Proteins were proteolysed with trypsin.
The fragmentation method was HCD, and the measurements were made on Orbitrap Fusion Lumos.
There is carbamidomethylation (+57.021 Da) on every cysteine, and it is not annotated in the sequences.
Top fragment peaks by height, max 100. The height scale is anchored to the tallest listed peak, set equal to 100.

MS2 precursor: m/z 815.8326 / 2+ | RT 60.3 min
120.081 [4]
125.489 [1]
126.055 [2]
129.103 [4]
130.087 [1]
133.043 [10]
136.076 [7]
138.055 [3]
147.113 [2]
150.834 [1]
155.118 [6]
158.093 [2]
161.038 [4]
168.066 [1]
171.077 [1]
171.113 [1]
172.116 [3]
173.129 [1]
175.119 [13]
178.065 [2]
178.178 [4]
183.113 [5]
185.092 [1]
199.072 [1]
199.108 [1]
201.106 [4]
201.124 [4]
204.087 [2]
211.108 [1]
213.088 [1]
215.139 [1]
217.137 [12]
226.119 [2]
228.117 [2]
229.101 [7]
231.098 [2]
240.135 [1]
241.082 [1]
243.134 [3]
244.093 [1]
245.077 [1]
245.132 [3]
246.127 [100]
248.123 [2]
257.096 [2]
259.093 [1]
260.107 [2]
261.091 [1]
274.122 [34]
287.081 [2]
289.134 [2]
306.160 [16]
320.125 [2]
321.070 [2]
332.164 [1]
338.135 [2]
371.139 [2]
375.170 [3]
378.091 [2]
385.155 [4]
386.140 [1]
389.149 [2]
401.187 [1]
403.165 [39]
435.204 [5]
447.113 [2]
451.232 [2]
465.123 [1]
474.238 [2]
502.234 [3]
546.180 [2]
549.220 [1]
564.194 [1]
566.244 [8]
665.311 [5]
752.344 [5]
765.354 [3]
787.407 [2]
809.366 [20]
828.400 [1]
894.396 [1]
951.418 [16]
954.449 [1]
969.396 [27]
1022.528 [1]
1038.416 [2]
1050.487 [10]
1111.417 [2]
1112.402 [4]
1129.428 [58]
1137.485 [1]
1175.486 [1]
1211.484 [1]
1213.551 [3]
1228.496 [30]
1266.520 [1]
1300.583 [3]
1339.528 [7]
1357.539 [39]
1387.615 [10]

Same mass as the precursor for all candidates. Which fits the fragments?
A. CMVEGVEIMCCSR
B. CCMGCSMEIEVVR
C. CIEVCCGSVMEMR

CIEVCCGSVMEMR, option C.

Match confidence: 0.99
Peak assignments:
- 133.043: a1
- 158.093: y1-NH3
- 175.119: y1
- 215.139: int IE-CO
- 243.134: int IE
- 246.127: a2
- 260.107: int VC
- 261.091: int ME
- 274.122: b2
- 289.134: y2-NH3
- 306.160: y2
- 321.070: int CC
- 371.139: int EVC-H2O
- 375.170: a3
- 378.091: int CCG
- 385.155: b3-H2O
- 389.149: int EVC
- 403.165: b3
- 435.204: y3
- 465.123: int CCGS
- 474.238: a4
- 502.234: b4
- 549.220: y4-NH3
- 566.244: y4
- 665.311: y5
- 752.344: y6
- 809.366: y7
- 969.396: y8
- 1111.417: y9-H2O
- 1112.402: y9-NH3
- 1129.428: y9
- 1228.496: y10
- 1339.528: y11-H2O
- 1357.539: y11
Probably co-isolated: MISSYVGENAEFER, 2+, precursor 816.38. Ions: b2 245.132, b3 332.164, y3 451.232, y6 765.354, y7 894.396, y8 951.418, y9 1050.487, y10 1213.551, y11 1300.583, y12 1387.615